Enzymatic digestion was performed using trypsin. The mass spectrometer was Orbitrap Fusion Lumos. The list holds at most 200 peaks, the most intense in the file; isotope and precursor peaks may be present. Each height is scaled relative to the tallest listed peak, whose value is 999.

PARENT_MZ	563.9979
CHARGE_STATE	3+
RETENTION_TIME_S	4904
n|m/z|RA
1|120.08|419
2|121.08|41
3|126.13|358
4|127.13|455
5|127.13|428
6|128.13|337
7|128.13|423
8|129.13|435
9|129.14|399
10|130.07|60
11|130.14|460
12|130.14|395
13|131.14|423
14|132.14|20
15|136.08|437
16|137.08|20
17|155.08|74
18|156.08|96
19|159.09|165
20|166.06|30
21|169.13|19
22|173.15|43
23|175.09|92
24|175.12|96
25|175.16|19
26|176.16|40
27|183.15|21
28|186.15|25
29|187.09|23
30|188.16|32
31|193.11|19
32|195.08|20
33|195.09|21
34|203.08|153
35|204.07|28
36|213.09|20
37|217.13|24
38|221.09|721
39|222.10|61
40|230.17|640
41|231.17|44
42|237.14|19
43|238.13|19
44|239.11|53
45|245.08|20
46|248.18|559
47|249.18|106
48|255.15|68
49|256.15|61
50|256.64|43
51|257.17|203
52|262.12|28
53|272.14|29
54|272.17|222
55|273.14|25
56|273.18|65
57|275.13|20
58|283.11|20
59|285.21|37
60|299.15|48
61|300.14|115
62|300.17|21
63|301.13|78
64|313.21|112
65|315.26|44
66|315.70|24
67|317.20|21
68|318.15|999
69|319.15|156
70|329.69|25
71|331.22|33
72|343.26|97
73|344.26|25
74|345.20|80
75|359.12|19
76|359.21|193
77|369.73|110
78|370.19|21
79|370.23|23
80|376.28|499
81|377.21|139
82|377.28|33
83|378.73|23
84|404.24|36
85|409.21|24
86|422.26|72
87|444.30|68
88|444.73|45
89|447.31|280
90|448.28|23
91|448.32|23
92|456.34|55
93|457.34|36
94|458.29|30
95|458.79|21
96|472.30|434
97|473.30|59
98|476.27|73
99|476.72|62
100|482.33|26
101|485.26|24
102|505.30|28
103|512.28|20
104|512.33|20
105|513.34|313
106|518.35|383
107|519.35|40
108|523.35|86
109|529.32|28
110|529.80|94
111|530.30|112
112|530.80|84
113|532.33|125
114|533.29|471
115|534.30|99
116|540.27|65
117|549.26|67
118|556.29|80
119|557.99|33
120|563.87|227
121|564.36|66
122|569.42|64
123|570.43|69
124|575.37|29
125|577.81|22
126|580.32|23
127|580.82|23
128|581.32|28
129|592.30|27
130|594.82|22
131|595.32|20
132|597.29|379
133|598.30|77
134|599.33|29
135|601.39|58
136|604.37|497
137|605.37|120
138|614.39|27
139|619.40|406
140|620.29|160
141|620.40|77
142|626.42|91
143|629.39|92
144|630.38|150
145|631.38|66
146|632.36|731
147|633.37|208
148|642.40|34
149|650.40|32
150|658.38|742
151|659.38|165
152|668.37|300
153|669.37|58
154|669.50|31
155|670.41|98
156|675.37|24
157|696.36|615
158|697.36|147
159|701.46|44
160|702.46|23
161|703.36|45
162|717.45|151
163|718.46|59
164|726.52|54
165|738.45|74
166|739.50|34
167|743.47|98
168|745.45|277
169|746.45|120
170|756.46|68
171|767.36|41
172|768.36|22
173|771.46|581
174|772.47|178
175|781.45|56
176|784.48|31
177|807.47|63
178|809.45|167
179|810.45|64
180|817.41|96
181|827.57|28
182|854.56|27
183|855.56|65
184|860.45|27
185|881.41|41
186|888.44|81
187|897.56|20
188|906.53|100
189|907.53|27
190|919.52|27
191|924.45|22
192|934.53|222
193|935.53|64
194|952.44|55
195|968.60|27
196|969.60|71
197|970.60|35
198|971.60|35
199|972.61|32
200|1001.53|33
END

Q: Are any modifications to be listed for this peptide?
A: Yes, modified as follows: a TMT 6/10/11-plex tag on the N-terminus and a TMT 6/10/11-plex tag on K10.

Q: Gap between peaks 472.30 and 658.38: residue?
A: A difference of 186.08 is observed; it matches tryptophan (W), residue mass 186.08.

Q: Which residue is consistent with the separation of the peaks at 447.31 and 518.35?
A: The observed gap, 71.04, agrees with the residue mass of alanine (A), 71.04.

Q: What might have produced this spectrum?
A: [TMT6plex]-ELWLYHTAAK[TMT6plex]
Estimated probability: 0.99

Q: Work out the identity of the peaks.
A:
- reporter ion, 126.13
- reporter ion, 127.13
- reporter ion, 127.13
- reporter ion, 128.13
- reporter ion, 128.13
- reporter ion, 129.13
- reporter ion, 129.14
- reporter ion, 130.14
- reporter ion, 130.14
- reporter ion, 131.14
- reporter ion+i, 132.14
- Y immonium, 136.08
- Y immonium+i, 137.08
- W immonium, 159.09
- tag ion, 230.17
- tag ion+i, 231.17
- a1, 331.22
- b1, 359.21
- y5-18(2+), 369.73
- y5-18(2+)+i, 370.23
- y1, 376.28
- y1+i, 377.28
- y5(2+), 378.73
- a2, 444.30
- y2, 447.31
- y2+i, 448.32
- b2, 472.30
- b2+i, 473.30
- y3, 518.35
- y3+i, 519.35
- precursor-18(3+), 557.99
- b7-18(2+), 577.81
- y4-18, 601.39
- y4, 619.40
- y4+i, 620.40
- a3, 630.38
- a3+i, 631.38
- b3, 658.38
- b3+i, 659.38
- y5-18, 738.45
- a4, 743.47
- y5, 756.46
- b4, 771.46
- b4+i, 772.47
- a5, 906.53
- a5+i, 907.53
- y6, 919.52
- b5, 934.53
- b5+i, 935.53

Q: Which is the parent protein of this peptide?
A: Volume-regulated anion channel subunit LRRC8A (Lrrc8a, Q80WG5), residues 473 to 482.